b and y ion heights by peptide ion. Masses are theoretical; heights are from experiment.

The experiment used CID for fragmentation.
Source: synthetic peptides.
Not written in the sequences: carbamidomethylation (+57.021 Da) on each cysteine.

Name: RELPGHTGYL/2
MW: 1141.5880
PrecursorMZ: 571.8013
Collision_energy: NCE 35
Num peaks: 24
277.158 2 b5 2+
286.151 4 b2
295.165 8 y2
324.161 1 y6 2+
345.688 13 b6 2+
352.187 1 y3
396.212 29 b7 2+
399.235 28 b3
424.722 45 b8 2+
429.229 1 y8 2+
453.234 10 y4
493.751 1 y9 2+
496.288 2 b4
506.254 100 b9 2+
553.309 16 b5
590.293 3 y5
647.315 2 y6
690.368 44 b6
744.367 25 y7
791.416 6 b7
848.437 6 b8
857.452 2 y8
986.494 1 y9
1011.501 1 b9

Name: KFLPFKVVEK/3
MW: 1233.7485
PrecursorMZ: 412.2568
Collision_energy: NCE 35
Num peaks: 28
147.113 11 y1
188.116 1 y3 2+
195.131 1 b3 2+
237.650 7 y4 2+
243.657 1 b4 2+
276.155 6 y2
276.171 6 b2
301.697 6 y5 2+
317.192 1 b5 2+
375.224 18 y3
375.231 18 y6 2+
381.239 1 b6 2+
389.255 7 b3
423.758 43 y7 2+
430.773 2 b7 2+
474.292 40 y4
480.300 21 y8 2+
480.307 21 b8 2+
486.307 7 b4
553.834 100 y9 2+
602.387 7 y5
633.376 7 b5
749.456 2 y6
761.471 2 b6
846.508 12 y7
860.539 1 b7
959.592 1 y8
959.608 1 b8

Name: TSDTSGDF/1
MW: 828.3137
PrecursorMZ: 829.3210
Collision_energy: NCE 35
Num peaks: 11
281.113 1 y2
304.114 4 b3
338.135 1 y3
405.162 9 b4
425.167 9 y4
492.194 12 b5
526.214 16 y5
549.215 9 b6
641.241 18 y6
664.242 100 b7
728.273 1 y7

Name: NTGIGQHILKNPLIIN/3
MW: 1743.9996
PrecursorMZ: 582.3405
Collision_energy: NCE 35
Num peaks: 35
216.098 4 b2
246.145 10 y2
273.119 1 b3
359.229 2 y3
386.203 3 b4
406.255 1 y7 2+
411.217 1 b8 2+
443.225 1 b5
462.797 1 y8 2+
467.759 1 b9 2+
472.313 1 y4
519.340 1 y9 2+
531.806 1 b10 2+
569.366 2 y5
571.283 19 b6
587.869 1 y10 2+
588.828 1 b11 2+
637.354 1 b12 2+
651.898 1 y11 2+
680.409 10 y12 2+
683.409 1 y6
693.896 5 b13 2+
708.342 1 b7
736.951 5 y13 2+
750.438 76 b14 2+
765.462 47 y14 2+
806.980 100 b15 2+
811.504 2 y7
815.986 1 y15 2+
821.426 2 b8
924.588 2 y8
934.510 2 b9
1037.672 1 y9
1062.605 1 b10
1176.648 1 b11

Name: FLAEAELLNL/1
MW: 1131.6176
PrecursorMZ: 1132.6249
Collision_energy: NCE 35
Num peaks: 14
332.197 1 b3
359.229 1 y3
461.239 4 b4
472.313 1 y4
532.277 2 b5
601.356 2 y5
661.319 12 b6
672.393 3 y6
774.403 60 b7
801.435 4 y7
872.472 5 y8
887.487 100 b8
985.556 2 y9
1001.530 44 b9

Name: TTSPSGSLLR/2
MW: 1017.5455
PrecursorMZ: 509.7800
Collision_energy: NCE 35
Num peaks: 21
175.119 10 y1
203.103 24 b2
273.174 2 y5 2+
288.203 2 y2
290.135 5 b3
316.690 1 y6 2+
365.216 26 y7 2+
387.187 1 b4
401.287 2 y3
408.732 100 y8 2+
459.256 3 y9 2+
474.219 2 b5
488.319 3 y4
531.241 1 b6
545.341 6 y5
618.273 1 b7
632.373 7 y6
729.425 75 y7
816.457 79 y8
844.441 2 b9
917.505 1 y9

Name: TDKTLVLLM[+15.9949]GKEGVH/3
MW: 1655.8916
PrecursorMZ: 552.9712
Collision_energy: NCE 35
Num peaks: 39
156.077 5 y1
173.092 2 b3 2+
217.082 6 b2
221.108 1 y4 2+
255.145 2 y2
280.158 1 b5 2+
285.156 4 y5 2+
312.167 7 y3
313.666 5 y6 2+
345.177 11 b3
386.234 4 b7 2+
387.184 20 y7 2+
441.209 8 y4
442.776 12 b8 2+
443.726 24 y8 2+
446.225 12 b4
500.268 32 y9 2+
516.294 24 b9 2+
549.802 1 y10 2+
559.309 5 b5
569.304 5 y5
606.344 38 y11 2+
626.326 33 y6
656.868 81 y12 2+
658.377 44 b6
673.373 15 b12 2+
720.916 30 y13 2+
751.418 100 b14 2+
771.461 27 b7
773.361 35 y7
778.429 6 y14 2+
884.545 11 b8
886.445 11 y8
999.529 3 y9
1031.581 2 b9
1088.602 1 b10
1098.598 1 y10
1216.697 1 b11
1402.761 1 b13

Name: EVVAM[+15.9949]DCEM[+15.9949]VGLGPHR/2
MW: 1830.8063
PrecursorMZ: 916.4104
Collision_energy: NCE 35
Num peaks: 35
312.178 4 y2
328.187 3 b3
399.224 5 b4
409.231 31 y3
466.252 93 y4
506.256 2 y9 2+
546.259 82 b5
579.336 29 y5
586.271 26 y10 2+
636.358 100 y6
643.784 18 y11 2+
661.286 12 b6
717.302 18 y12 2+
735.426 36 y7
752.821 90 y13 2+
802.355 54 y14 2+
821.317 7 b7
829.355 10 b15 2+
851.889 16 y15 2+
882.461 23 y8
950.359 5 b8
1011.504 13 y9
1097.395 8 b9
1171.535 49 y10
1196.463 22 b10
1253.485 5 b11
1286.562 38 y11
1366.569 23 b12
1423.590 7 b13
1433.597 15 y12
1504.634 13 y13
1520.643 1 b14
1603.703 2 y14
1657.702 17 b15
1702.771 1 y15

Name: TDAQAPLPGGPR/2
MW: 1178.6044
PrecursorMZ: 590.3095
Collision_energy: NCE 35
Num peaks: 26
175.119 1 y1
217.082 3 b2
272.172 1 y2
288.119 4 b3
329.193 1 y3
347.206 1 y7 2+
382.724 1 y8 2+
386.215 2 y4
416.178 9 b4
446.754 3 y9 2+
482.272 6 y10 2+
483.267 38 y5
487.215 44 b5
539.786 1 y11 2+
584.267 1 b6
596.352 1 y6
693.404 100 y7
697.352 21 b7
764.441 28 y8
794.404 1 b8
851.426 1 b9
892.500 3 y9
908.447 1 b10
963.537 1 y10
1005.500 1 b11
1078.564 1 y11

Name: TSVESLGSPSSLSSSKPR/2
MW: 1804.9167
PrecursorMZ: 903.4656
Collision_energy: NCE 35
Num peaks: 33
272.172 2 y2
288.155 1 b3
400.267 2 y3
417.198 2 b4
487.299 3 y4
504.230 1 b5
566.801 2 y11 2+
574.331 5 y5
595.312 5 y12 2+
617.314 2 b6
661.363 16 y6
674.336 2 b7
695.370 12 y14 2+
759.892 12 y15 2+
761.368 3 b8
767.883 1 b16 2+
774.447 7 y7
809.426 7 y16 2+
816.410 1 b17 2+
852.942 1 y17 2+
861.479 6 y8
945.452 1 b10
948.511 5 y9
1032.484 1 b11
1045.564 100 y10
1132.596 34 y11
1145.568 2 b12
1189.617 78 y12
1302.701 14 y13
1389.733 16 y14
1406.665 2 b15
1518.776 4 y15
1617.844 1 y16

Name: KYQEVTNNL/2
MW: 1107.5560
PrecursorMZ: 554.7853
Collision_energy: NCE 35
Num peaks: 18
246.145 8 y2
275.137 1 b4 2+
292.166 3 b2
360.188 14 y3
375.195 1 b6 2+
420.224 15 b3
432.217 1 b7 2+
461.235 82 y4
489.238 78 b8 2+
549.267 1 b4
560.304 1 y5
648.335 100 b5
689.346 13 y6
749.383 28 b6
817.405 2 y7
863.426 16 b7
977.469 13 b8
980.468 4 y8

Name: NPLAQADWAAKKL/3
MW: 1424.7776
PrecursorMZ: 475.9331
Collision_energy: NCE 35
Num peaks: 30
212.103 5 b2
230.168 1 y4 2+
260.197 1 y2
265.687 3 y5 2+
325.187 8 b3
358.726 24 y6 2+
388.292 1 y3
396.224 4 b4
416.240 3 y7 2+
451.758 25 y8 2+
459.329 27 y4
515.788 10 y9 2+
524.283 1 b5
530.366 3 y5
551.306 100 y10 2+
583.801 1 b11 2+
595.320 1 b6
607.848 60 y11 2+
647.849 6 b12 2+
656.375 65 y12 2+
710.347 4 b7
716.445 3 y6
831.472 1 y7
896.426 1 b8
902.509 1 y8
967.463 1 b9
1030.568 1 y9
1038.500 1 b10
1101.605 1 y10
1166.595 1 b11

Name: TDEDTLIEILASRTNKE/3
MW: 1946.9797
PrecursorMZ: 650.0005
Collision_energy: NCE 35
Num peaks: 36
217.082 4 b2
246.127 1 y4 2+
276.155 1 y2
324.177 1 y5 2+
346.124 1 b3
367.693 1 y6 2+
390.198 1 y3
403.212 1 y7 2+
459.754 1 y8 2+
461.151 2 b4
491.246 1 y4
516.296 2 y9 2+
562.199 1 b5
580.817 4 y10 2+
637.359 10 y11 2+
675.283 1 b6
693.901 5 y12 2+
729.378 1 b13 2+
734.379 1 y6
744.425 7 y13 2+
788.367 1 b7
801.938 30 y14 2+
805.416 2 y7
836.923 1 b15 2+
866.460 100 y15 2+
917.410 1 b8
918.500 1 y8
923.973 17 y16 2+
1030.494 1 b9
1031.584 1 y9
1143.578 1 b10
1160.627 1 y10
1214.615 1 b11
1273.711 1 y11
1301.647 1 b12
1457.748 1 b13

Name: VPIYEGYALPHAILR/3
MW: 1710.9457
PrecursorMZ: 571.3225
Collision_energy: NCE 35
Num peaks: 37
175.119 1 y1
197.128 4 b2
201.147 1 y3 2+
288.203 2 y2
305.195 7 y5 2+
310.213 7 b3
353.722 27 y6 2+
401.287 4 y3
410.264 5 y7 2+
445.782 3 y8 2+
472.324 12 y4
473.276 6 b4
527.314 6 y9 2+
555.825 16 y10 2+
602.318 7 b5
609.383 6 y5
620.346 32 y11 2+
620.822 32 b11 2+
656.340 3 b12 2+
659.340 2 b6
701.878 100 y12 2+
706.436 53 y6
712.882 1 b13 2+
758.420 64 y13 2+
769.424 1 b14 2+
806.946 26 y14 2+
819.520 7 y7
822.403 4 b7
890.557 7 y8
893.440 11 b8
1006.524 6 b9
1053.620 1 y9
1103.577 1 b10
1110.642 2 y10
1239.684 1 y11
1240.636 1 b11
1402.748 1 y12